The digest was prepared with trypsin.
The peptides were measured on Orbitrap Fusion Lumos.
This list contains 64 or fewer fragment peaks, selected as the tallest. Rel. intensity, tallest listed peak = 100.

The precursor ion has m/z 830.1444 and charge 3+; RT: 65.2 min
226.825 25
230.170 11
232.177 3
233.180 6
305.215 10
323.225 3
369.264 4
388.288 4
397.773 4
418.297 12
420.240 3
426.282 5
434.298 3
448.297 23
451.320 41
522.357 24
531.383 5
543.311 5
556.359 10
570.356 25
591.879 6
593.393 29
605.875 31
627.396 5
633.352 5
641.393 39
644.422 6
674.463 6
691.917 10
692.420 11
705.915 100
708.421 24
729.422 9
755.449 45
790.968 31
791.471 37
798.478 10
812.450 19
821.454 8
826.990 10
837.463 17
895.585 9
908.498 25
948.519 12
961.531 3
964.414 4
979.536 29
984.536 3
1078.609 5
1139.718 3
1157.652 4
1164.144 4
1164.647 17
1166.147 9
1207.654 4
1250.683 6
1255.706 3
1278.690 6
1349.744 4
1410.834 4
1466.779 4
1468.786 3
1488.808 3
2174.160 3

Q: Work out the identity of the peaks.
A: {"451.320": "y1 +K[+304.2071]", "522.357": "y2 +A", "593.393": "y3 +A", "708.421": "y4 +D", "837.463": "y5 +E", "908.498": "y6 +A", "979.536": "y7 +A", "1078.609": "y8 +V", "1207.654": "y9 +Q[+0.9840]", "1278.690": "y10 +A", "369.264": "b1^2 +[+304.2071]-K[+304.2071]", "397.773": "b2^2 +G", "895.585": "b3 +T", "448.297": "b3^2", "570.356": "b5^2 +PF", "605.875": "b6^2 +A", "641.393": "b7^2 +A", "1410.834": "b8 +Q[+0.9840]", "705.915": "b8^2", "755.449": "b9^2 +V", "790.968": "b10^2 +A", "948.519": "b13^2 +AED", "434.298": "y1-17", "961.531": "y7-18", "305.215": "whole tag", "791.471": "b10^2 isotope"}

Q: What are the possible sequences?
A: [+304.2071]-K[+304.2071]GTPFAAQ[+0.9840]VAAEDAAK[+304.2071], probability 99%

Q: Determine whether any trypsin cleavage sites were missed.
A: n = 1; after K1.

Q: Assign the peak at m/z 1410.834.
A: Identity of m/z 1410.834: b8 - the first 8 residues (KGTPFAAQ), charge 1+.